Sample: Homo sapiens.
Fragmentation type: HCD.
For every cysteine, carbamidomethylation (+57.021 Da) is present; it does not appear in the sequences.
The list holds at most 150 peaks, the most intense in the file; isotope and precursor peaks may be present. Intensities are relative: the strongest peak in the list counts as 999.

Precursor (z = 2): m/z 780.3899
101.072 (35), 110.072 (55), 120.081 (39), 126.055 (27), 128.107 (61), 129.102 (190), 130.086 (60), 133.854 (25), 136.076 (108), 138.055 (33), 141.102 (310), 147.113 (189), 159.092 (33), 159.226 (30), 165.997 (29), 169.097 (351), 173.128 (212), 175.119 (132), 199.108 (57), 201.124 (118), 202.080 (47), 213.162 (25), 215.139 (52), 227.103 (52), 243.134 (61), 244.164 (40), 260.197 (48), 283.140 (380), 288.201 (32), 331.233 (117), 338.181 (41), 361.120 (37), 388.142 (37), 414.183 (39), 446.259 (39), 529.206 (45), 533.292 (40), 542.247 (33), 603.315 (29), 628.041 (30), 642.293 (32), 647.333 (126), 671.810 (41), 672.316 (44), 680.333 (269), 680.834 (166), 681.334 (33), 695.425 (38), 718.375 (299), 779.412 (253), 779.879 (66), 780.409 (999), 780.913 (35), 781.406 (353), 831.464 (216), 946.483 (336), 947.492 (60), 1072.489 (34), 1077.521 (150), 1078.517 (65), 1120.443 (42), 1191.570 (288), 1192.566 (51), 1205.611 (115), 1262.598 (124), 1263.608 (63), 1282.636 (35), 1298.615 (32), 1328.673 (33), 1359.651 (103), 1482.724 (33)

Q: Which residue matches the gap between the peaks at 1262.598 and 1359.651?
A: Difference 97.053, in line with proline (P) (residue mass 97.053).

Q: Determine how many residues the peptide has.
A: Number of residues: 15.

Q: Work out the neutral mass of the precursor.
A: Applying (m/z − 1.00728) × 2 yields 1558.765 Da.

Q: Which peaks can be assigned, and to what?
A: 147.11 is y1, 260.20 is y2, 331.23 is y3, 446.26 is y4, 533.29 is y5, 647.33 is y6, 718.38 is y7, 831.46 is y8, 946.48 is y9, 1077.52 is y10, 1191.57 is y11, 1262.60 is y12, 1359.65 is y13, 680.33 is y13(2+), 201.12 is b2, 129.10 is y1-H2O, 130.09 is y1-NH3, 671.81 is y13-NH3(2+), 173.13 is a2, 141.10 is PA-CO internal, 169.10 is PA internal, 199.11 is TP internal, 202.08 is NS internal, 283.14 is PAN internal, 361.12 is NMD internal, 414.18 is PANM internal, 529.21 is PANMD internal, 642.29 is PANMDL internal, 672.32 is y13-NH3(2+) M+1, 680.83 is y13(2+) M+1, 681.33 is y13(2+) M+2, 947.49 is y9 M+1, 1078.52 is y10 M+1, 1192.57 is y11 M+1, 1263.61 is y12 M+1

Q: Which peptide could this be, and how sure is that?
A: VTPANMDLANSDALK
Chance of being right: 99%

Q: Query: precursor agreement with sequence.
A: Error in ppm: -0.6 (calculated m/z 780.3903).